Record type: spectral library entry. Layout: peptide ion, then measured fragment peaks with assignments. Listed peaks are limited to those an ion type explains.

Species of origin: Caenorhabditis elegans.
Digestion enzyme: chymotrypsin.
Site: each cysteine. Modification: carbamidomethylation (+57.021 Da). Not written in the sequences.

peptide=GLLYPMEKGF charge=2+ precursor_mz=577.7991
Masse 120.081 Int. 17 [imm. F]
Masse 136.076 Int. 44 [imm. Y]
Masse 143.118 Int. 59 [a(2)]
Masse 171.113 Int. 79 [b(2)]
Masse 284.197 Int. 89 [b(3)]
Masse 351.203 Int. 77 [y(3)]
Masse 354.673 Int. 45 [y(6)(2+)]
Masse 358.143 Int. 66 [int PME]
Masse 480.247 Int. 21 [y(4)]
Masse 486.239 Int. 36 [int PMEK]
Masse 543.259 Int. 23 [int PMEKG]
Masse 611.286 Int. 24 [y(5)]
Masse 708.340 Int. 100 [y(6)]
Masse 871.403 Int. 33 [y(7)]
Probability correct: 99%

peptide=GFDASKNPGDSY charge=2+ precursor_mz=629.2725
Masse 120.081 Int. 38 [imm. F]
Masse 136.076 Int. 17 [imm. Y]
Masse 177.102 Int. 100 [a(2)]
Masse 182.081 Int. 32 [y(1)]
Masse 187.072 Int. 5 [int DA]
Masse 198.124 Int. 6 [int SK-18]
Masse 205.097 Int. 38 [b(2)]
Masse 216.134 Int. 13 [int SK]
Masse 263.103 Int. 10 [int FD]
Masse 269.114 Int. 19 [y(2)]
Masse 320.125 Int. 38 [b(3)]
Masse 357.141 Int. 13 [int PGDS]
Masse 384.152 Int. 5 [int NPGD]
Masse 401.215 Int. 8 [int ASKN]
Masse 520.205 Int. 13 [y(5)-18]
Masse 538.215 Int. 64 [y(5)]
Masse 652.258 Int. 8 [y(6)]
Masse 702.321 Int. 7 [b(7)-18]
Masse 720.333 Int. 13 [b(7)]
Masse 867.385 Int. 9 [y(8)]
Probability correct: 99%

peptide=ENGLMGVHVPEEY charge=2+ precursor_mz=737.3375
Masse 136.075 Int. 31 [imm. Y]
Masse 182.081 Int. 61 [y(1)]
Masse 209.140 Int. 23 [int VH-28]
Masse 226.082 Int. 76 [b(2)-18]
Masse 237.135 Int. 41 [int VH]
Masse 244.093 Int. 21 [b(2)]
Masse 283.104 Int. 64 [b(3)-18]
Masse 293.114 Int. 61 [y(2)-18]
Masse 294.157 Int. 100 [int GVH]
Masse 301.114 Int. 59 [b(3)]
Masse 356.146 Int. 45 [int PEE]
Masse 393.225 Int. 69 [int GVHV]
Masse 396.188 Int. 34 [b(4)-18]
Masse 425.197 Int. 73 [int MGVH]
Masse 519.209 Int. 14 [y(4)-18]
Masse 537.220 Int. 67 [y(4)]
Masse 584.250 Int. 20 [b(6)-18]
Masse 636.288 Int. 16 [y(5)]
Masse 820.378 Int. 59 [b(8)-18]
Masse 838.389 Int. 27 [b(8)]
Masse 919.446 Int. 26 [b(9)-18]
Masse 929.437 Int. 15 [y(8)]
Masse 937.457 Int. 18 [b(9)]
Masse 1060.477 Int. 18 [y(9)]
Probability correct: 99%